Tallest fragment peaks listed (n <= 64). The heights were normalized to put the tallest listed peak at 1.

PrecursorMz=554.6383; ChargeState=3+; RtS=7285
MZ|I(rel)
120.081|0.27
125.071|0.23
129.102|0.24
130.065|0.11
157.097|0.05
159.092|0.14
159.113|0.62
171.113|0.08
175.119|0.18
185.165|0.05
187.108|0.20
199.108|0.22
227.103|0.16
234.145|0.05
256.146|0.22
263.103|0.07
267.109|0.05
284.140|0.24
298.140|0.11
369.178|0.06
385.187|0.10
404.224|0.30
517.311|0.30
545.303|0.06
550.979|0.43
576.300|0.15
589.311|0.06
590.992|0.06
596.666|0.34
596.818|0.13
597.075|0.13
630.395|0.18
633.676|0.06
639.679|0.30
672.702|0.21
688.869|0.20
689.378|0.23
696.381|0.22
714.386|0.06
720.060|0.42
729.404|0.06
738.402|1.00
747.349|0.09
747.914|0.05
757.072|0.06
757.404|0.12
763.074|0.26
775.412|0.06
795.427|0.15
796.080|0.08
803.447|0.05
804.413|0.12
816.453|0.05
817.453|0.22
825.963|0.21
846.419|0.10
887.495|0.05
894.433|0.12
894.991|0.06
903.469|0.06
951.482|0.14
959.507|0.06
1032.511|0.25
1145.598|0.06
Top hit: SVVARFDAGELITQR (0.99)
Theoretical neutral mass: 1660.8897 Da | Precursor mass error: +2.0 ppm | Backbone bonds with an ion: 9 of 14
Fragment ions: 120.08 [imm. F], 159.11 [a2+], 175.12 [y1+], 187.11 [b2+], 404.22 [y3+], 517.31 [y4+], 630.40 [y5+], 688.87 [y12++], 729.40 [y13-H2O++], 738.40 [y13++], 757.40 [b7-H2O+], 775.41 [b7+], 816.45 [y7+], 887.50 [y8+], 903.47 [b9+], 1032.51 [b10+], 1145.60 [b11+]

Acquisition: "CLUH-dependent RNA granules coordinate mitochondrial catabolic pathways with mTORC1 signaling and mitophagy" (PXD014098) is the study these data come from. Taxonomy: Mus musculus. The study asks how the mRNA-binding protein CLUH organises mitochondrial metabolism in liver cells in response to nutrients. Label-free proteomics compared primary hepatocytes from liver-specific Cluh knockout mice and wild-type littermates, under basal glucose-rich medium and after 2 h of HBSS starvation. Conditions of this sample: material: primary hepatocytes; genotype: liver-specific Cluh knockout. Digestion: trypsin. Recorded with HCD fragmentation (instrument: Q Exactive).